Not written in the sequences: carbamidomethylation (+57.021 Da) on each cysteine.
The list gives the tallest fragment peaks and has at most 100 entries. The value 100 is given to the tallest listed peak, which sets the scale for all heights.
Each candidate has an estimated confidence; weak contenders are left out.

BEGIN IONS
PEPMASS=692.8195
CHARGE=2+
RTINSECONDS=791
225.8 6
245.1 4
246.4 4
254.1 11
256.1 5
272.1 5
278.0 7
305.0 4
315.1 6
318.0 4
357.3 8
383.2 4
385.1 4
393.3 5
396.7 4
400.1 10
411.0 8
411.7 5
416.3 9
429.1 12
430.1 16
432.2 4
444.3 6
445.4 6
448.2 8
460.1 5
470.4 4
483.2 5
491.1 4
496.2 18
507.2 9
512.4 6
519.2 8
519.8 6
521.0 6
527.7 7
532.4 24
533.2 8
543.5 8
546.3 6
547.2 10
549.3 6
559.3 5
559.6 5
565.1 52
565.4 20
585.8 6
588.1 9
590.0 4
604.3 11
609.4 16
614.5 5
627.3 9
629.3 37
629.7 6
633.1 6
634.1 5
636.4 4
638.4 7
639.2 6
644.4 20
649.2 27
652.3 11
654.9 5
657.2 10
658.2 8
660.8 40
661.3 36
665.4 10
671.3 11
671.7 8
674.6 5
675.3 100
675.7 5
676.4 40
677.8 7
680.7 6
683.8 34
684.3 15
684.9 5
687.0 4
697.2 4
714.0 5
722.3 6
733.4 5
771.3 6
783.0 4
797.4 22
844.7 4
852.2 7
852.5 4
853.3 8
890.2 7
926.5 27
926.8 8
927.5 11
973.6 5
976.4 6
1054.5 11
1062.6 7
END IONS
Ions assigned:
| m/z | ion |
|---|---|
| 496.2 | y4+ |
| 609.4 | y5+ +L |
| 797.4 | y7+ +ST |
| 926.5 | y8+ +E |
| 1054.5 | y9+ +K |
| 675.3 | b6+ |
| 976.4 | b9+ +TLS |
| 532.4 | b10++ +S |
| 657.2 | b6-H2O+ |
| 683.8 | precursor-H2O++ |
Matches:
1. NTDKESTLSSM[+15.9949]R (prob. 98%)
Modifications: oxidation on M11
Elemental formula: C53H93N17O24S
Matched intensity: 25%
Bond coverage: 8 of 11
Protein: RGS domain-containing protein (AB1Y20_011006, A0AB34ILD9)
Position in protein: 105-116
Protein's organism: Prymnesium parvum
Measured neutral mass: 1383.624 Da
Residues the ladder does not order: N1-D3, M11-R12

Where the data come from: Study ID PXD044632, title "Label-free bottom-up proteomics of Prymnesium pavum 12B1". Species sampled: Prymnesium parvum. The peptides result from digestion with trypsin. Fragment spectra were generated by CID and measured on Orbitrap Fusion. Fragment masses are of low resolution, good to about 0.5 m/z.